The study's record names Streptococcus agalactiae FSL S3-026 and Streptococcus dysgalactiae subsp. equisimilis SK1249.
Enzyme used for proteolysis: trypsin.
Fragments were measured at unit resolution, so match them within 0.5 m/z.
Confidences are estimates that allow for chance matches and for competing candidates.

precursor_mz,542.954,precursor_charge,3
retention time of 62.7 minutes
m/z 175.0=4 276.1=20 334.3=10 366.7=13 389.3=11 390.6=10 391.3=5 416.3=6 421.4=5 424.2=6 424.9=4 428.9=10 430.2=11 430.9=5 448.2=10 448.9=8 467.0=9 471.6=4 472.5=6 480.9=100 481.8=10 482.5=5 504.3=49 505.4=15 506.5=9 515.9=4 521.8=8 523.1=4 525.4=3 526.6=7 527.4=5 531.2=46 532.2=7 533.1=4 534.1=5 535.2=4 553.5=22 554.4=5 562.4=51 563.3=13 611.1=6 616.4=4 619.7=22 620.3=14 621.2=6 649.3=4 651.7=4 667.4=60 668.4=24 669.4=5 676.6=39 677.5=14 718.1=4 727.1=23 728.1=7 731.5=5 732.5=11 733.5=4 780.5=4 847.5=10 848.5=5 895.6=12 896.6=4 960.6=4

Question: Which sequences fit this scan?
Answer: KM[+15.9949]TEIIDLYDLTR
Posterior probability: 99%
Also possible: none

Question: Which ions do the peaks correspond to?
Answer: b8++ 480.9 | y5 667.4 | b9++ 562.4 | y4 504.3 | y11++ or b11++ 676.6 | y5 isotope 668.4 | b12++ 727.1 | b10++ 619.7 | b9-H2O++ 553.5 | b2 or y2 276.1 | y4 isotope 505.4 | b6++ 366.7 | y7 895.6 | b6 732.5 | y3 389.3 | y5++ 334.3 | y7++ 448.2 | b7 847.5 | y6++ 390.6 | b7 isotope 848.5 | y6 780.5 | b8 960.6 | b6 isotope 733.5 | y7 isotope 896.6